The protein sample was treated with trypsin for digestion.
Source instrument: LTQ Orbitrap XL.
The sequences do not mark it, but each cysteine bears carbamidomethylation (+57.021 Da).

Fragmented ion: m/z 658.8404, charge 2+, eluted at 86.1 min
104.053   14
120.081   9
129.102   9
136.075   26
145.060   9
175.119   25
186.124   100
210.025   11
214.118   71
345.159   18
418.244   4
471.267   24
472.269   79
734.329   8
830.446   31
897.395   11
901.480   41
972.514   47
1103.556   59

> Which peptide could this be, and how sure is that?
NVMAANANIGVSR
Estimated confidence: secure

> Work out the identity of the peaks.
175.119 -> y1; 418.244 -> y4; 830.446 -> y8; 901.480 -> y9; 972.514 -> y10; 1103.556 -> y11; 214.118 -> b2; 345.159 -> b3; 186.124 -> a2; 104.053 -> imm. M

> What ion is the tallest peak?
m/z: 186.124 | Ion: a2 | Description: the first 2 residues (NV), charge 1+, minus CO

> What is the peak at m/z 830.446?
The m/z 830.446 peak is y8, meaning the last 8 residues (NANIGVSR), charge 1+.

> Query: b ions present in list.
b2 and b3.

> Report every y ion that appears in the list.
y1, y4, y8, y9, y10 and y11.